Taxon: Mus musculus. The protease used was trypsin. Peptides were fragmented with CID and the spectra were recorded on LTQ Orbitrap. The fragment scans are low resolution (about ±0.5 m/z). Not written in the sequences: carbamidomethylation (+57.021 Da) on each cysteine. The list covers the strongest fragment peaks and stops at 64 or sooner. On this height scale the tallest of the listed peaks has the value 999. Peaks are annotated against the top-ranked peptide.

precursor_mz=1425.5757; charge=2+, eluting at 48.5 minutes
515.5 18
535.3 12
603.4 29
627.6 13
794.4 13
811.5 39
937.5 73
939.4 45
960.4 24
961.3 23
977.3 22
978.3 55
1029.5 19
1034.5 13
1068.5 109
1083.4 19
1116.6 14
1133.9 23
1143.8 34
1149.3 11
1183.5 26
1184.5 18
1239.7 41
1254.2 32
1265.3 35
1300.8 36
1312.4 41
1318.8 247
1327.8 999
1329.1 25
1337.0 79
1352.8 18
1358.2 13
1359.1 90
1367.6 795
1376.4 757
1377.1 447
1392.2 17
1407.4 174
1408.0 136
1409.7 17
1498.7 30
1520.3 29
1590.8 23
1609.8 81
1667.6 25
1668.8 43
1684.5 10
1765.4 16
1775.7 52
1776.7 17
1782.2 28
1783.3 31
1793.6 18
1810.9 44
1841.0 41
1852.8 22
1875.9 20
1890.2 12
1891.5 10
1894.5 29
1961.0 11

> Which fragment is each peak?
1376.4 parent-H3PO4²⁺, 1068.5 y8, 939.4 y7, 1312.4 y10, 1520.3 b12-H2O, 1894.5 b15-NH3, 603.4 b5, 1183.5 y9, 1667.6 b13, 960.4 b8, 1029.5 b9-H3PO4, 1184.5 y9 iso1, 1684.5 b14-H3PO4

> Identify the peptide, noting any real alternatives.
RPDYAPMES[Phospho]S[Phospho]DEEDEEFQFIKK
Certainty: probable

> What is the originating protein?
Microfibrillar-associated protein 1A (Mfap1a, C0HKD8), residues 44 to 65.

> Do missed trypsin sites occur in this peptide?
The number of missed sites is 1: after K21.

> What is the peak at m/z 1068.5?
The ion y8 accounts for m/z 1068.5: the last 8 residues (EEFQFIKK), charge 1+.

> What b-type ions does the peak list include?
b5, b8 and b13.